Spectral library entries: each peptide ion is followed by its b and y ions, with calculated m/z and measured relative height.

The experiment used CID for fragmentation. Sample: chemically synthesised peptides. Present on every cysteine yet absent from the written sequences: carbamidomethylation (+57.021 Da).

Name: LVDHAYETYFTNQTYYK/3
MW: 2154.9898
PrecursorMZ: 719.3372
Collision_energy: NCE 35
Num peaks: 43
213.160 1 b2
233.126 1 b4++
237.123 2 y3++
310.176 33 y2
328.187 1 b3
350.177 1 b6++
351.676 1 y5++
408.698 4 y6++
414.698 3 b7++
459.222 26 y7++
465.222 14 b8++
465.246 14 b4
473.239 46 y3
532.756 67 y8++
536.283 4 b5
546.753 41 b9++
574.287 56 y4
614.288 23 y9++
620.288 35 b10++
664.812 10 y10++
670.812 64 b11++
699.346 24 b6
702.346 50 y5
727.833 4 b12++
729.333 3 y11++
791.862 68 b13++
810.864 2 y12++
816.389 77 y6
828.389 23 b7
842.386 79 b14++
846.383 1 y13++
917.436 100 y7
929.436 40 b8
1021.960 1 y16++
1064.505 77 y8
1092.500 70 b9
1227.568 4 y9
1239.568 17 b10
1328.616 1 y10
1340.616 4 b11
1454.659 1 b12
1582.717 1 b13
1846.828 1 b15

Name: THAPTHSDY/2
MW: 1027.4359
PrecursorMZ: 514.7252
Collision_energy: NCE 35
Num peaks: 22
182.081 18 y1
204.106 3 b4++
239.114 63 b2
261.103 1 y4++
297.108 7 y2
310.151 40 b3
323.159 9 b6++
360.153 1 y6++
366.675 19 b7++
384.140 6 y3
395.672 2 y7++
407.204 10 b4
424.188 100 b8++
464.201 14 y8++
508.251 32 b5
521.199 2 y4
622.247 5 y5
645.310 15 b6
719.299 35 y6
732.342 16 b7
790.337 72 y7
927.396 1 y8

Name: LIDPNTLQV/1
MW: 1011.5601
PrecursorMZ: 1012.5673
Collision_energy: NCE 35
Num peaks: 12
342.202 1 b3
359.229 1 y3
439.255 1 b4
460.277 1 y4
553.298 2 b5
574.320 1 y5
654.346 39 b6
671.372 56 y6
767.430 100 b7
786.399 40 y7
895.488 94 b8
899.483 1 y8

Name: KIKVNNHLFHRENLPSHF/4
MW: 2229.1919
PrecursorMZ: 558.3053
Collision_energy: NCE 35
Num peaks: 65
157.121 1 b4+++
166.086 7 y1
195.136 1 b5+++
233.150 1 b6+++
235.178 2 b4++
242.186 4 b2
244.119 1 y4++
292.200 1 b5++
300.661 1 y5++
303.145 7 y2
316.531 1 b8+++
349.221 1 b6++
357.682 1 y6++
365.554 1 b9+++
370.281 2 b3
379.525 2 y9+++
390.177 3 y3
411.240 6 b10+++
417.751 14 b7++
422.203 1 y7++
428.548 1 y10+++
463.274 4 b11+++
466.242 37 y11+++
469.350 4 b4
474.293 40 b8++
487.230 13 y4
500.254 4 y8++
506.288 38 b12+++
511.928 12 y12+++
544.302 9 b13+++
547.827 10 b9++
549.943 91 y13+++
568.783 8 y9++
581.997 13 b14+++
583.393 3 b5
587.957 4 y14+++
600.314 5 y5
614.348 16 b15+++
616.357 7 b10++
620.980 25 y15+++
642.318 89 y10++
643.359 67 b16+++
663.678 33 y16+++
694.407 1 b11++
697.436 5 b6
698.860 54 y11++
701.373 100 y17+++
714.357 3 y6
758.928 1 b12++
767.389 5 y12++
815.950 1 b13++
824.411 3 y13++
834.494 7 b7
872.492 7 b14++
881.432 4 y14++
921.018 1 b15++
930.966 12 y15++
964.534 4 b16++
995.014 1 y16++
999.501 1 y8
1094.647 1 b9
1136.560 1 y9
1231.706 1 b10
1283.628 1 y10
1396.712 1 y11

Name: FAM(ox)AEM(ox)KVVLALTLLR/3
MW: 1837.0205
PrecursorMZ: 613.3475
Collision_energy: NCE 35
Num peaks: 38
175.119 4 y1
201.147 2 y3++
219.113 1 b2
288.203 29 y2
308.213 1 y5++
366.148 4 b3
400.274 8 y7++
401.287 50 y3
421.183 4 b7++
437.185 6 b4
449.808 5 y8++
470.717 25 b8++
499.342 6 y9++
502.335 68 y4
520.251 50 b9++
566.228 10 b5
576.793 100 b10++
615.419 1 y5
636.907 5 y11++
668.854 57 b12++
686.456 45 y6
701.429 5 y12++
713.263 12 b6
719.378 92 b13++
775.920 12 b14++
799.540 40 y7
810.465 9 y14++
832.462 13 b15++
841.358 5 b7
845.983 7 y15++
898.608 9 y8
940.427 8 b8
997.677 3 y9
1039.495 11 b9
1125.772 2 y10
1152.579 2 b10
1223.616 2 b11
1336.700 1 b12

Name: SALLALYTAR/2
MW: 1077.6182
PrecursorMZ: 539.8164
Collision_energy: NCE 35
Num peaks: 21
159.076 2 b2
175.119 4 y1
246.156 20 y2
272.160 37 b3
312.179 1 y5++
347.204 38 y3
385.245 38 b4
404.240 1 y7++
456.282 49 b5
460.782 30 y8++
496.300 1 y9++
510.267 92 y4
569.366 60 b6
623.351 74 y5
694.388 100 y6
732.429 27 b7
807.472 35 y7
833.477 20 b8
904.514 4 b9
920.556 9 y8
991.594 1 y9

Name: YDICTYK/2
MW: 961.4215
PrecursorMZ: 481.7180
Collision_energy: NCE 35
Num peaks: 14
147.113 2 y1
279.098 40 b2
286.131 1 y4++
310.176 5 y2
342.673 3 y5++
392.182 5 b3
400.186 1 y6++
411.224 7 y3
552.212 2 b4
571.254 35 y4
653.260 1 b5
684.339 100 y5
799.365 28 y6
816.323 2 b6